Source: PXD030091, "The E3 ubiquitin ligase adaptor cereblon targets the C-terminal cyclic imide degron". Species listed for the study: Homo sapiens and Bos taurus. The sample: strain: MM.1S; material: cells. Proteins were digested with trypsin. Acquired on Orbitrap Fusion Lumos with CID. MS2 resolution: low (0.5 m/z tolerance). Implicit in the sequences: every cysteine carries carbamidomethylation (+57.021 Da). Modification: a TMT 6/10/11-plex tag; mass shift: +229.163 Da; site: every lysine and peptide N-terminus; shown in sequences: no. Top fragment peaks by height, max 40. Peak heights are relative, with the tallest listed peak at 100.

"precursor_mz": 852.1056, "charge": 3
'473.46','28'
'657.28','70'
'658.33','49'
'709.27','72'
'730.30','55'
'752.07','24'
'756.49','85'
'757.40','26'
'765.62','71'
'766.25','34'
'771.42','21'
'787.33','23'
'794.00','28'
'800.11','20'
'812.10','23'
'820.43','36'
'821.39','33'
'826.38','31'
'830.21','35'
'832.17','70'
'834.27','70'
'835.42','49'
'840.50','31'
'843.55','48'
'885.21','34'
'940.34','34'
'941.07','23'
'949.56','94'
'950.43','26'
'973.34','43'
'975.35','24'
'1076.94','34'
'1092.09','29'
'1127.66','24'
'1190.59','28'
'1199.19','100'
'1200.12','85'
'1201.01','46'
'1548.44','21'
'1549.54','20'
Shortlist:
1. AAGIDEQENWHEGKENIR (confidence 99%)
Modifications: only the fixed ones
Chemical formula: C104[13C]8H174N30[15N]2O36
Mass error: -1.1 ppm
Matched intensity: 32%
Protein: Cytosol aminopeptidase (LAP3, P28838)
Protein positions: 105-122
Protein's organism: Homo sapiens
Peaks accounted for:
'473.46','28' "y6²⁺"
'657.28','70' "b5"
'658.33','49' "none"
'709.27','72' "none"
'730.30','55' "none"
'752.07','24' "y17³⁺"
'756.49','85' "y10²⁺"
'757.40','26' "none"
'765.62','71' "none"
'766.25','34' "none"
'771.42','21' "none"
'787.33','23' "none"
'794.00','28' "none"
'800.11','20' "none"
'812.10','23' "y11-H2O²⁺"
'820.43','36' "none"
'821.39','33' "none"
'826.38','31' "none"
'830.21','35' "none"
'832.17','70' "none"
'834.27','70' "b13²⁺"
'835.42','49' "none"
'840.50','31' "none"
'843.55','48' "none"
'885.21','34' "y12²⁺"
'940.34','34' "none"
'941.07','23' "none"
'949.56','94' "y13²⁺"
'950.43','26' "none"
'973.34','43' "none"
'975.35','24' "none"
'1076.94','34' "b15²⁺"
'1092.09','29' "y16²⁺"
'1127.66','24' "y17²⁺"
'1190.59','28' "b17²⁺"
'1199.19','100' "none"
'1200.12','85' "none"
'1201.01','46' "none"
'1548.44','21' "none"
'1549.54','20' "none"